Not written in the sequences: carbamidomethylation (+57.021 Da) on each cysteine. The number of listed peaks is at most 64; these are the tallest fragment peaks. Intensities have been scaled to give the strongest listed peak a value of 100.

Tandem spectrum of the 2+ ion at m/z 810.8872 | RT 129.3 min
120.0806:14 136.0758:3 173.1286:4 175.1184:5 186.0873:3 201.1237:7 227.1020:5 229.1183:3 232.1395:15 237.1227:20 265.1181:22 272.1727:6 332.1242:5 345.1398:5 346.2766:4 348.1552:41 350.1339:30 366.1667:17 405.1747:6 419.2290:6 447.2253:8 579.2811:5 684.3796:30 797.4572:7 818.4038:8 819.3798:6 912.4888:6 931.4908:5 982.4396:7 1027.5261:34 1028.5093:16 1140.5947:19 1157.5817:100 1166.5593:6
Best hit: FSDMIDDIGVQQPR, very high
Modified residues: none; Calculated monoisotopic mass: 1619.7614 Da; Error: -0.9 ppm; Backbone bonds with an ion: 8 of 13; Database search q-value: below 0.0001; Source protein: Carbamoyl phosphate synthase arginine-specific large chain (THAPSDRAFT_40323, B8BZG0); Residues: 1066-1079
Labelled peaks: 175.12: y(1), 272.17: y(2), 684.38: y(6), 797.46: y(7), 912.49: y(8), 1027.53: y(9), 1140.59: y(10), 350.13: b(3), 332.12: b(3)-H2O, 120.08: immonium F

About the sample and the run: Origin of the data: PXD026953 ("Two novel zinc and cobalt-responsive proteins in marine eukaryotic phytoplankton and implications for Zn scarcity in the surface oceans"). Protein digestion was performed with trypsin. MS used: Q Exactive.